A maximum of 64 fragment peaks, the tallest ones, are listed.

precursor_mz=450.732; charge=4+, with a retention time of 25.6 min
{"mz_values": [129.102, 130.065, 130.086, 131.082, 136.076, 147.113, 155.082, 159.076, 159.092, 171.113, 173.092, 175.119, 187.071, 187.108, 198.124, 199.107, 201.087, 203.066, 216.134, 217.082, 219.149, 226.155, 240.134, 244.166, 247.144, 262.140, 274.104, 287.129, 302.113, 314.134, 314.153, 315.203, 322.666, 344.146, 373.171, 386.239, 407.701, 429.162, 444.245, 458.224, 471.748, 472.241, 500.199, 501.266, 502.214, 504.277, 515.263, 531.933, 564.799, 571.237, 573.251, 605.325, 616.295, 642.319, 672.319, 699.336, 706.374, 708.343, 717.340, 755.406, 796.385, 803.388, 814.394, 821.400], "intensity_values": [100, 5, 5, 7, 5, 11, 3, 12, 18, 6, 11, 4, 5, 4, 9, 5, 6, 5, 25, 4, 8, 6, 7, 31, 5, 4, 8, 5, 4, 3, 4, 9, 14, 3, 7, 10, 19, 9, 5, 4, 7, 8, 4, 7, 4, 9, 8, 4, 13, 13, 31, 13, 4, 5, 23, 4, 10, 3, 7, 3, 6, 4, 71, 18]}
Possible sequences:
  AEKEDVVSKPTDDAAPK, 0.99
PTMs: none; Elemental formula: C76H126N20O30; Explained intensity: 77%; Backbone bonds with an ion: 14 of 16; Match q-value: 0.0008; Neutral mass: 1798.899 Da; Stretches of unproven order: A1-E2, K3-E4
Fragment annotation: y1-H2O 129.102, y1-NH3 130.086, y1 147.113, int DA-CO 159.076, int PT-CO 171.113, a2 173.092, int DA 187.071, int VS 187.108, int SK-H2O 198.124, int PT 199.107, b2 201.087, int SK 216.134, int TD 217.082, y2-H2O 226.155, int AAP 240.134, y2 244.166, b5++ 287.129, int PTD 314.134, y3 315.203, int EDV 344.146, int KED 373.171, y4 386.239, y8++ 407.701, int PTDD 429.162, b4 458.224, y9++ 471.748, int KEDV 472.241, int PTDDA 500.199, y5 501.266, int EKED 502.214, y10++ 515.263, y11++ 564.799, int PTDDAA 571.237, b5 573.251, y12-H2O++ 605.325, y6 616.295, b6 672.319, y7-H2O 699.336, y7 717.340, y8-H2O 796.385, y8 814.394

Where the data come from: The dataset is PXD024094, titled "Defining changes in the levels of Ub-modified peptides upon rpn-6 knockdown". The sample material stems from Caenorhabditis elegans. Worms lysed in urea, trypsin digested, diGly (K-ε-GG) antibody enrichment of Ub-peptides, C18 StageTip cleanup, label-free LC-MS/MS on Q Exactive Plus. Digested with trypsin. Tandem mass spectra were obtained by HCD.